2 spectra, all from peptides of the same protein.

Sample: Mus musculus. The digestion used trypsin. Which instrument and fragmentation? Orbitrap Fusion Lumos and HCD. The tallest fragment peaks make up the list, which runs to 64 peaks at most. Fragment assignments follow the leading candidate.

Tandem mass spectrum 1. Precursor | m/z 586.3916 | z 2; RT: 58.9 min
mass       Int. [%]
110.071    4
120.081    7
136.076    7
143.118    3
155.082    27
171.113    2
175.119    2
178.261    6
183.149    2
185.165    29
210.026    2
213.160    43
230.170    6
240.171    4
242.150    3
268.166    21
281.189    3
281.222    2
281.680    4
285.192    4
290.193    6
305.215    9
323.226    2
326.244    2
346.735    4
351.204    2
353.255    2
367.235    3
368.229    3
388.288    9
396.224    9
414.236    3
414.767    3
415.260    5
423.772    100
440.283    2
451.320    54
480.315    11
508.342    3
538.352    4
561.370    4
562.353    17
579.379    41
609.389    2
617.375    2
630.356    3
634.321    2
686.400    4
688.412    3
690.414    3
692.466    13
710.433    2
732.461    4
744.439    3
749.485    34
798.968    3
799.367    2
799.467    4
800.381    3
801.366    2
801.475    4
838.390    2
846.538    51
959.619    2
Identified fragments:
143.118: internal-GL-CO
155.082: internal-PG
171.113: internal-GL
185.165: a2
213.160: b2
242.150: internal-LQ
268.166: internal-LPG
305.215: tag ion
326.244: b3
396.224: internal-PGLQ
415.260: y5-NH3++
423.772: y5++
451.320: y1
480.315: b5
561.370: y2-H2O
562.353: y2-NH3
579.379: y2
692.466: y3
732.461: y4-NH3
749.485: y4
846.538: y5
959.619: y6
First choice: VLLPGLQK(+304.21)
Probability correct: 0.99
Close rivals: none close

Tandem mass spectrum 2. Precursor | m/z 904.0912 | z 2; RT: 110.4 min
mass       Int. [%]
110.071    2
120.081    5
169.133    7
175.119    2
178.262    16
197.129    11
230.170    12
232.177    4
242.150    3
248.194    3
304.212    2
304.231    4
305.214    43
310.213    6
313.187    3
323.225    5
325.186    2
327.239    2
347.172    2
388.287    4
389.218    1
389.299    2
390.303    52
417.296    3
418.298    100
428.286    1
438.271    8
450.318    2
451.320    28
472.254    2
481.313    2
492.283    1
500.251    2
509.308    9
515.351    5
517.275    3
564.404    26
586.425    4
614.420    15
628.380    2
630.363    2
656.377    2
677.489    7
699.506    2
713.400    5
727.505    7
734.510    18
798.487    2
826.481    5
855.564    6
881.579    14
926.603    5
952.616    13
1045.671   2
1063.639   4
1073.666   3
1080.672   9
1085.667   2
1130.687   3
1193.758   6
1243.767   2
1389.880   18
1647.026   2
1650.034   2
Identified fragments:
120.081: imm F
169.133: internal-PV-CO
197.129: internal-PV
242.150: internal-IQ
305.214: tag ion
310.213: internal-PVI
313.187: internal-IQA
347.172: internal-QAF
389.218: internal-AFGI
390.303: a1
418.298: b1
438.271: internal-PVIQ
451.320: y1
509.308: internal-PVIQA
515.351: b2
564.404: y2
586.425: a3
614.420: b3
656.377: internal-PVIQAF
677.489: y3
699.506: a4
727.505: b4
734.510: y4
855.564: b5
881.579: y5
926.603: b6
952.616: y6
1045.671: a7
1063.639: y7-NH3
1073.666: b7
1080.672: y7
1130.687: b8
1193.758: y8
1243.767: b9
1389.880: y10
First choice: (+304.21)-IPVIQAFGILK(+304.21)
Probability correct: 0.99
Close rivals: none close

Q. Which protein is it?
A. Fumarate hydratase, mitochondrial (Fh, P97807).

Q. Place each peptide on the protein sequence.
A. IPVIQAFGILK (87-97), VLLPGLQK (203-210).

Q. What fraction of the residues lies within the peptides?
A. Sequence coverage is 4% (19 of 507 residues).